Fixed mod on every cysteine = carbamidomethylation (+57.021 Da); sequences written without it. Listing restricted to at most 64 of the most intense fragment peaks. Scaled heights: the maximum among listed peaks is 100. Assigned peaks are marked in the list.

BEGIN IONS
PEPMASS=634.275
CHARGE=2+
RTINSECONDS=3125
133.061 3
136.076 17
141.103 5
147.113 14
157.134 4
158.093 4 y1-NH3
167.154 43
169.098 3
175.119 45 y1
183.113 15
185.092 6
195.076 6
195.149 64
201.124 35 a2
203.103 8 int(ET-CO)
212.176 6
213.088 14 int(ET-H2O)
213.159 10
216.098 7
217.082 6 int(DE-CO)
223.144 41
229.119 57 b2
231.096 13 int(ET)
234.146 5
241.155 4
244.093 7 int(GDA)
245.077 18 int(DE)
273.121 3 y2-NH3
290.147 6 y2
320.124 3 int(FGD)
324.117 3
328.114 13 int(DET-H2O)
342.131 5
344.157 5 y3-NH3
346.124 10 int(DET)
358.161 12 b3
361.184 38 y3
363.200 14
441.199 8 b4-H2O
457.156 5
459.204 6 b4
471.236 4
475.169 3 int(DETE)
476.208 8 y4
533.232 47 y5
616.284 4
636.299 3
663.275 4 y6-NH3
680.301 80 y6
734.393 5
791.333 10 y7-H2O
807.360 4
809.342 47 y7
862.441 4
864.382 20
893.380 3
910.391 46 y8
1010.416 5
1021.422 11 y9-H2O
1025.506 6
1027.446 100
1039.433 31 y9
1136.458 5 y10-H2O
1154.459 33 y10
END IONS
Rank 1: LDETEFGDADR
Confidence in the match: 99%
Intensity explained: 59%; Protein: ATPase N2B (A0A8R2R6V7); Protein positions: 405-415; Species: Bombyx mori; Observed mass: 1266.535 Da

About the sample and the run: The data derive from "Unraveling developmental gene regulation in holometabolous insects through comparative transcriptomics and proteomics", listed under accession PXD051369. Taxon: Bombyx mori. The sample: material: whole animal; time: egg, freshly laid (white); stage: egg. enzyme=trypsin. Precursors were fragmented using HCD; instrument: Orbitrap Exploris 480.